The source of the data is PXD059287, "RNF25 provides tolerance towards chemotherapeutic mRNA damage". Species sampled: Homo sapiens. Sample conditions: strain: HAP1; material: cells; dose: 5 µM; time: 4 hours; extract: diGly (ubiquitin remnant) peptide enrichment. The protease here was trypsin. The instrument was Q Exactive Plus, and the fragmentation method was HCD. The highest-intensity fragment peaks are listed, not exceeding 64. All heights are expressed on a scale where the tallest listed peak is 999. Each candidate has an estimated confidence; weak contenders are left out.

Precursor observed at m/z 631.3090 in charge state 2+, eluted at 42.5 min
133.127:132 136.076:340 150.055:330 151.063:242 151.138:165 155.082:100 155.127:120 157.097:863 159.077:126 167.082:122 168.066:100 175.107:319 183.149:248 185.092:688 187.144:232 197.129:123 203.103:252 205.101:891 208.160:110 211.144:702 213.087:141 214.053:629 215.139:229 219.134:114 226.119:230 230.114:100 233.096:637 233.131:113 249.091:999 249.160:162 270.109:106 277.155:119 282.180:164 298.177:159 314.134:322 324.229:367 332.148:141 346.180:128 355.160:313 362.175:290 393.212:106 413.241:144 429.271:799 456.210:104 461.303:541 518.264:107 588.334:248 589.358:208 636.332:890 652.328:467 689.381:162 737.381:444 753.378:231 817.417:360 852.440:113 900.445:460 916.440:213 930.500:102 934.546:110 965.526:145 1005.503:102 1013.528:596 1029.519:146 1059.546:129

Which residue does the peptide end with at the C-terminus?
K (lysine).

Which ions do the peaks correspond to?
151.138 y1 +K[Label:2H(4)], 282.180 y2 +M, 636.332 y5 +PQE, 737.381 y6 +T, 900.445 y7 +Y, 1013.528 y8 +L, 249.091 b2 +TM[Oxidation], 362.175 b3 +L, 133.127 y1-H2O, 393.212 y3-H2O, 185.092 b2-CH4SO, 298.177 b3-CH4SO, 916.440 b8-CH4SO, 355.160 internal-PQE, 456.210 internal-TPQE, 136.076 immonium Y

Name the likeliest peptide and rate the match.
* TM[Oxidation]LYTPQEMK[Label:2H(4)] (very strong, 98%)

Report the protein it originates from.
RuvB-like 1 (RUVBL1, Q9Y265), residues 363 to 372.